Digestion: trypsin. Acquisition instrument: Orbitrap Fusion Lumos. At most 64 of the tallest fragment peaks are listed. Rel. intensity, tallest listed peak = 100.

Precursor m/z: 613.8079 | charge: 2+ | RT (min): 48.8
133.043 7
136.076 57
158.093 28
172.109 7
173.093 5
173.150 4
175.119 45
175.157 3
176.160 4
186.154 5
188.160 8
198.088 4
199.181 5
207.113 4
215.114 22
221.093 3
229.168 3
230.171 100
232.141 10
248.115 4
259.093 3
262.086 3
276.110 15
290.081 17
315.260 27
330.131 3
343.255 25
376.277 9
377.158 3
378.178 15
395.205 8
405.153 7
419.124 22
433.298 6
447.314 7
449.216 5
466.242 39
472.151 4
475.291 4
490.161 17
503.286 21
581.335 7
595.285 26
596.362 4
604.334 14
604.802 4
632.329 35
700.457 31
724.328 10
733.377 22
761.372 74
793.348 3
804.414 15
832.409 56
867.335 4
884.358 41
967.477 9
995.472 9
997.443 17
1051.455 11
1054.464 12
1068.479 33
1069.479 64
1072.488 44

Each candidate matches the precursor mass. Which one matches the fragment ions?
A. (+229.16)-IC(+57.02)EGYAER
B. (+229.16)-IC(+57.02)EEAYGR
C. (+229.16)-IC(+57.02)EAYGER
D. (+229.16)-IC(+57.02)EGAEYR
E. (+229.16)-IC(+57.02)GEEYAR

Candidate B: (+229.16)-IC(+57.02)EEAYGR. Looking at matched b and y ions, we get 7 for A, 13 for B, 7 for C, 7 for D and 5 for E.

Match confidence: 0.99
Annotation:
- 230.171: tag ion
- 761.372: b4
- 136.076: imm Y
- 832.409: b5
- 175.119: y1
- 884.358: y7
- 466.242: y4
- 632.329: b3
- 158.093: y1-NH3
- 315.260: a1
- 595.285: y5
- 343.255: b1
- 419.124: int(C(+57.02)EE)
- 215.114: y2-NH3
- 733.377: a4
- 503.286: b2
- 490.161: int(C(+57.02)EEA)
- 290.081: int(C(+57.02)E)
- 378.178: y3-NH3
- 804.414: a5
- 604.334: a3
- 724.328: y6
- 232.141: y2
- 995.472: b6
- 967.477: a6
- 395.205: y3
- 133.043: imm C(cam)
- 449.216: y4-NH3
- 475.291: a2
- 867.335: y7-NH3
- 604.802: p-H2O++
- 221.093: int(YG)
- 330.131: int(EEA)
- 259.093: int(EE)
- 262.086: int(C(+57.02)E-CO)